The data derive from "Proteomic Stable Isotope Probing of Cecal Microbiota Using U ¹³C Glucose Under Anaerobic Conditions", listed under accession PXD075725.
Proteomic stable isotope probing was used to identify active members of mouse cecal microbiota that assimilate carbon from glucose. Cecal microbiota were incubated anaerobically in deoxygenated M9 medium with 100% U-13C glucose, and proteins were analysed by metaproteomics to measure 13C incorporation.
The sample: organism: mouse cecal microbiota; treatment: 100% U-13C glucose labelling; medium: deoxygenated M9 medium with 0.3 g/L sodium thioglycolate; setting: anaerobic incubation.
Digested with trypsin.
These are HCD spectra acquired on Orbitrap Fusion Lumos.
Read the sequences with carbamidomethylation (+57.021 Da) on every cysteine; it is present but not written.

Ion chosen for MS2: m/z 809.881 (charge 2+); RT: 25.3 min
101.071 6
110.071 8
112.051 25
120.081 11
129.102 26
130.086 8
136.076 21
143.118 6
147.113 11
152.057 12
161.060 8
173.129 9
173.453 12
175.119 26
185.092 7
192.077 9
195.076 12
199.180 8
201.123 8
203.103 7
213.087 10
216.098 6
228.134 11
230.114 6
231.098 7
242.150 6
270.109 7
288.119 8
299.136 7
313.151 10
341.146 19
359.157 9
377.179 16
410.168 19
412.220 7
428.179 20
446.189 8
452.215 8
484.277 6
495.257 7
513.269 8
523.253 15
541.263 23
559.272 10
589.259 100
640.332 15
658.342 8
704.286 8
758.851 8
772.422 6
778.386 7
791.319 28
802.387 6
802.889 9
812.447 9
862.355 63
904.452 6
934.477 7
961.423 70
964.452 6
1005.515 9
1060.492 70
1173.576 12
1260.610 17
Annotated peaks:
175.119 y(1) +R
377.179 y(3) +SD
589.259 y(5) +PD
704.286 y(6) +D
791.319 y(7) +S
862.355 y(8) +A
961.423 y(9) +V
1060.492 y(10) +V
1173.576 y(11) +I
1260.610 y(12) +S
231.098 b(2) +ET
288.119 b(3) +G
359.157 b(4) +A
446.189 b(5) +S
559.272 b(6) +I
658.342 b(7) +V
213.087 b(2)-H2O
270.109 b(3)-H2O
341.146 b(4)-H2O
428.179 b(5)-H2O
541.263 b(6)-H2O
640.332 b(7)-H2O
203.103 a(2)
173.129 int. SI-CO
201.123 int. SI
216.098 int. GAS
230.114 int. TGA
Putative peptide: ETGASIVVASDPDSDR
Confidence: 0.99
Modifications: none
Calculated mass: 1617.7482 Da
Share of listed intensity explained: 62%
Bond coverage: 12 of 15
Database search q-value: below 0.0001
Measured neutral mass: 1617.747 Da
Stretches of unproven order: E1-T2, P12-D13, S14-D15